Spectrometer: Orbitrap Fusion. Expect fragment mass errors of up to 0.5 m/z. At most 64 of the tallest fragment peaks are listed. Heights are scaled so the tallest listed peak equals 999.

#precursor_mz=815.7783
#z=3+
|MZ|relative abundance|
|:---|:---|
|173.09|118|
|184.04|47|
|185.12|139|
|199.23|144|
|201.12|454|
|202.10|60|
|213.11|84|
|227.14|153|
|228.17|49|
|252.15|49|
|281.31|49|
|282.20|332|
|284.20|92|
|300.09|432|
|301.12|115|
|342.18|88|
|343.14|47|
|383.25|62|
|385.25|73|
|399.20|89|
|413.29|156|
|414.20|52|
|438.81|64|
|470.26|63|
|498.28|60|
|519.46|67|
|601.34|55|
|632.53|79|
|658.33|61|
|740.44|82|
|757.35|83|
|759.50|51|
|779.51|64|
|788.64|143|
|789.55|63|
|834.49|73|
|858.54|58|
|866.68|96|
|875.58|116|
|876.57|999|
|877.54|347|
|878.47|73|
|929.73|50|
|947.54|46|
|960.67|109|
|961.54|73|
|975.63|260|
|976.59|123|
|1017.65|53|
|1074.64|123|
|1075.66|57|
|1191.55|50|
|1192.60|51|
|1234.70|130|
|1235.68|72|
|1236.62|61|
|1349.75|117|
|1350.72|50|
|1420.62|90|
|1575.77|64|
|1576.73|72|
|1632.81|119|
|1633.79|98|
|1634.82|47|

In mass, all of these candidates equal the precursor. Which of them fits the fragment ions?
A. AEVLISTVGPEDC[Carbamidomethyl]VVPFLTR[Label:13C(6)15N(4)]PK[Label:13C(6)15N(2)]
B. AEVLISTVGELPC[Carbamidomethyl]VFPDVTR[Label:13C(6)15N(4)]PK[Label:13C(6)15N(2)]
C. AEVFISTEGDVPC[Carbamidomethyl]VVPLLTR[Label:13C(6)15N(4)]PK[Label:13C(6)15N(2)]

A, i.e. AEVLISTVGPEDC[Carbamidomethyl]VVPFLTR[Label:13C(6)15N(4)]PK[Label:13C(6)15N(2)].

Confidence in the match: almost certain
Annotation:
173.09 a2
201.12 b2
252.15 y2
282.20 b3-H2O
300.09 b3
385.25 a4
413.29 b4
414.20 b4+i
438.81 y7^2
519.46 y4
632.53 y5
779.51 y6
788.64 y13^2
858.54 y7-H2O
866.68 y15^2
876.57 y7
877.54 y7+i
960.67 y17^2
975.63 y8
976.59 y8+i
1074.64 y9
1075.66 y9+i
1234.70 y10
1235.68 y10+i
1349.75 y11
1350.72 y11+i
1575.77 y13
1576.73 y13+i
1632.81 y14
1633.79 y14+i